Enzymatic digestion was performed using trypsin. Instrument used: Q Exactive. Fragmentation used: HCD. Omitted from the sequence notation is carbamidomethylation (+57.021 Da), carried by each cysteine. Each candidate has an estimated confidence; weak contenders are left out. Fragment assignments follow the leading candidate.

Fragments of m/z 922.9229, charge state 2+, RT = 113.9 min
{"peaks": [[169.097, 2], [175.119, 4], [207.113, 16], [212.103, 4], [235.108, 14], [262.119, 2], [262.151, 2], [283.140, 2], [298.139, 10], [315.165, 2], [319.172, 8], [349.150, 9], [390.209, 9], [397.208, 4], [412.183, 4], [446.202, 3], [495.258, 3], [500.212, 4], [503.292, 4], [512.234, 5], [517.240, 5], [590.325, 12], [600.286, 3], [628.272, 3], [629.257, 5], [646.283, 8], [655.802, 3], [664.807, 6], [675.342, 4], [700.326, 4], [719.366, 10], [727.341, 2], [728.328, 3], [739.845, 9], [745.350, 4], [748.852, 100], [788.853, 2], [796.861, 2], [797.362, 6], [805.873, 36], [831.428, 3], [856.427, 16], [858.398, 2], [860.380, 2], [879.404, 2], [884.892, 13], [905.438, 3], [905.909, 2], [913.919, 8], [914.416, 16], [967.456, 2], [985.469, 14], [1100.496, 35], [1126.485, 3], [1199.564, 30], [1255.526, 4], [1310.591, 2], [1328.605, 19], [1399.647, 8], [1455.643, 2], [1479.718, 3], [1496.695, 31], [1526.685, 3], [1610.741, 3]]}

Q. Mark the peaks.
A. int PA 169.10; y1 175.12; a2 207.11; int NP 212.10; b2 235.11; int FN 262.12; y2 262.15; int NPA 283.14; int PAE 298.14; y3 319.17; b3 349.15; y4 390.21; int PAEV 397.21; int NPAE 412.18; b4 446.20; b5-NH3 500.21; y5 503.29; int PAEVD 512.23; b5 517.24; y6 590.33; y11++ 600.29; b6-NH3 629.26; b6 646.28; y12-H2O++ 655.80; y12++ 664.81; y13++ 700.33; y7 719.37; b7-H2O 727.34; b13++ 728.33; y14-H2O++ 739.85; b7 745.35; y14++ 748.85; y15-H2O++ 796.86; y15-NH3++ 797.36; y15++ 805.87; y8 856.43; b8 860.38; y16++ 879.40; parent-H2O++ 913.92; parent-NH3++ 914.42; y9-H2O 967.46; y9 985.47; y10 1100.50; b10 1126.49; y11 1199.56; b11 1255.53; y12-H2O 1310.59; y12 1328.61; y13 1399.65; b13 1455.64; y14 1496.70; b14 1526.69; y15 1610.74

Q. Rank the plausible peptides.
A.
* SFNPAEVDEHESLAGSR [0.99]

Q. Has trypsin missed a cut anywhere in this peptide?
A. Zero missed sites.

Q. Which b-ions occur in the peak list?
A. b2, b3, b4, b5, b6, b7, b8, b10, b11, b13 and b14.

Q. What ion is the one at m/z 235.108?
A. The annotation at m/z 235.108 is b2, which stands for the first 2 residues (SF), charge 1+.